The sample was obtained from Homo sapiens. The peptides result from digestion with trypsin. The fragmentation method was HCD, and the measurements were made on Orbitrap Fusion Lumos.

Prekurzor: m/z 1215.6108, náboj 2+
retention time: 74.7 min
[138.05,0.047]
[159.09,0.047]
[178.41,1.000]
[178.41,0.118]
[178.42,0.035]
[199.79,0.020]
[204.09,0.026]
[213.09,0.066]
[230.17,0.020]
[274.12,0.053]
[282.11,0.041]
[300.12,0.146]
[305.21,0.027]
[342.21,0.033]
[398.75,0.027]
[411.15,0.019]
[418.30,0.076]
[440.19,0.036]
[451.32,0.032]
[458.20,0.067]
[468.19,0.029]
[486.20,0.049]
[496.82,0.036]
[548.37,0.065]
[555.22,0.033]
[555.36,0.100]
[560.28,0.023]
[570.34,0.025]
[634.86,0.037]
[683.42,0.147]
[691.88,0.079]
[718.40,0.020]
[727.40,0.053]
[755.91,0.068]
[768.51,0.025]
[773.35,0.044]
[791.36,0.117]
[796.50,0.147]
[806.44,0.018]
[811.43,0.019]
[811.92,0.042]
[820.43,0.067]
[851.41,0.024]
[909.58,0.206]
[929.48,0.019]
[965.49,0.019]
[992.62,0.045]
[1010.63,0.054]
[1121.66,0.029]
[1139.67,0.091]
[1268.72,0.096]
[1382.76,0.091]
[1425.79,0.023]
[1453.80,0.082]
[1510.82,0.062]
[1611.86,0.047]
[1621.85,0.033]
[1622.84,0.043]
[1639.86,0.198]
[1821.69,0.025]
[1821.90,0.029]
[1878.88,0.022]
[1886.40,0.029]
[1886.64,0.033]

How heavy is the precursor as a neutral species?
Multiplying (m/z − 1.00728) by 2 gives a neutral mass of 2429.207 Da.

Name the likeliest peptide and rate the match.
{"[TMTpro]-LHQLLTEENAGEPDSWSSL": "near certain"}

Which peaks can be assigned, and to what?
159.09,imm W
213.09,int(PD)
274.12,int(SW)
282.11,int(PDS-H2O)
300.12,int(PDS)
305.21,cleaved tag
418.30,b1
486.20,int(PDSW)
555.36,b2
683.42,b3
691.88,b9++
718.40,b10-H2O++
727.40,b10++
755.91,b11++
768.51,a4
773.35,y7-H2O
791.36,y7
796.50,b4
811.43,b12-H2O++
811.92,b12-NH3++
820.43,b12++
909.58,b5
992.62,b6-H2O
1010.63,b6
1121.66,b7-H2O
1139.67,b7
1268.72,b8
1382.76,b9
1425.79,a10
1453.80,b10
1510.82,b11
1611.86,a12
1621.85,b12-H2O
1622.84,b12-NH3
1639.86,b12

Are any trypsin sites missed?
Zero.

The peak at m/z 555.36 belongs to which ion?
Peak at m/z 555.36, assigned b2: the first 2 residues (LH), charge 1+.

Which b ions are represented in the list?
b1, b2, b3, b4, b5, b6, b7, b8, b9, b10, b11 and b12.

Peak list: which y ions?
y7.